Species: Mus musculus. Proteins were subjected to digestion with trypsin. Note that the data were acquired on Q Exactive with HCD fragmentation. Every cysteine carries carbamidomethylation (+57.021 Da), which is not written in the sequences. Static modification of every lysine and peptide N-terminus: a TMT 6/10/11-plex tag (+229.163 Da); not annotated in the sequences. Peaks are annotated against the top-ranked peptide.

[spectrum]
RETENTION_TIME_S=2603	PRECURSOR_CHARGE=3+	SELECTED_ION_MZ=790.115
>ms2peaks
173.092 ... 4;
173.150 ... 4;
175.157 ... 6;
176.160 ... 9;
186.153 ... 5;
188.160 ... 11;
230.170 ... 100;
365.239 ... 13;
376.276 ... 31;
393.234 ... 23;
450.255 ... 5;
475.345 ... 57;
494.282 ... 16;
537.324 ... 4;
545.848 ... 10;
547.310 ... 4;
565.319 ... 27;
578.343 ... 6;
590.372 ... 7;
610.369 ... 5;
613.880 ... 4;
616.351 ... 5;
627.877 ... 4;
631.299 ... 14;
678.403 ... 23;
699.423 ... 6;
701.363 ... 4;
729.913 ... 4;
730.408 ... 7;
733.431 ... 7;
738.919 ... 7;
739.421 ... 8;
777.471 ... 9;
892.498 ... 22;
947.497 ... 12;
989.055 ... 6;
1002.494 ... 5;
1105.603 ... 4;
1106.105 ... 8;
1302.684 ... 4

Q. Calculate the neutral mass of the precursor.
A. The expression (m/z − 1.00728) × 3 evaluates to 2367.323 Da.

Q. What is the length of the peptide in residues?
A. Residue count: 14.

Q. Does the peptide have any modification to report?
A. Yep: methylation on E11.

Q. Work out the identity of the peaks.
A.
mz,ion
376.28,y(1) +K
475.35,y(2) +V
590.37,y(3) +D
733.43,y(4) +E[Methyl]
545.85,y(5)++ +K
610.37,y(6)++ +E
738.92,y(8)++ +QE
393.23,b(1) +Y
494.28,b(2) +T
565.32,b(3) +A
678.40,b(4) +L
777.47,b(5) +V
892.50,b(6) +D
947.50,b(12)++
729.91,y(8)-H2O++
730.41,y(8)-NH3++
547.31,b(3)-H2O
365.24,a(1)
537.32,a(3)
173.09,TA internal
616.35,EEK internal
230.17,tag ion
739.42,y(8)++ iso1

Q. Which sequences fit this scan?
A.
  YTALVDQEEKE[Methyl]DVK (probable, 90%)

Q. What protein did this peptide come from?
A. ATP synthase peripheral stalk subunit d, mitochondrial (Atp5pd, Q9DCX2), residues 86 to 99.

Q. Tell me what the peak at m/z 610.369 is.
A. The peak at m/z 610.369 is assigned to y(6)++, which represents the last 6 residues (EKEDVK), charge 2+.